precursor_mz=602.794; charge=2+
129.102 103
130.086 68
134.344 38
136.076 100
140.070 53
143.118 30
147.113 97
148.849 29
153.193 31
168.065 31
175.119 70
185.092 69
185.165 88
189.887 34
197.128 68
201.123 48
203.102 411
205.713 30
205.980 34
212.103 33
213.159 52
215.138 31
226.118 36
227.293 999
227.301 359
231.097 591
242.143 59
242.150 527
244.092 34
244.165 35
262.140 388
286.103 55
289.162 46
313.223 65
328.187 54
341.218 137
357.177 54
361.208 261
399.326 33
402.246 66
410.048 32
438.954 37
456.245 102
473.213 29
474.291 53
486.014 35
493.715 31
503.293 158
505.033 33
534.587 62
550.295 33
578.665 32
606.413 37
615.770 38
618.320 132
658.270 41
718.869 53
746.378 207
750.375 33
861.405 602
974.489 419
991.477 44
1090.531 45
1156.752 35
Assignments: 175.119 y1; 203.102 a2; 231.097 b2; 289.162 y2; 357.177 internal-IDQ; 402.246 y3; 503.293 y4; 618.320 y5; 746.378 y6; 861.405 y7; 974.489 y8
Sequences that fit:
1. TEIDQDTINR 99%
Mods: none
Monoisotopic mass: 1203.5731 Da
Matched intensity: 36%
Backbone bonds with an ion: 8 of 9
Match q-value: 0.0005
Source protein: Collagen alpha-2(VI) chain (COL6A2, P12110)
Position in protein: 224-233
Measured neutral mass: 1203.573 Da
Specificity: one end was not made by the enzyme

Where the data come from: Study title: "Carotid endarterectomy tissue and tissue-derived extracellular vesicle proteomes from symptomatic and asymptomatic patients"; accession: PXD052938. This sample is of Homo sapiens origin. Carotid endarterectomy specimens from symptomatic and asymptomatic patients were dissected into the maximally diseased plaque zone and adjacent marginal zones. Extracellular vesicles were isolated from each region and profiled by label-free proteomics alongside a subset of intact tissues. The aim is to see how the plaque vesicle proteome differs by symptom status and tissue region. Enzyme used for proteolysis: trypsin. Spectra were recorded on Orbitrap Exploris 480 using HCD fragmentation.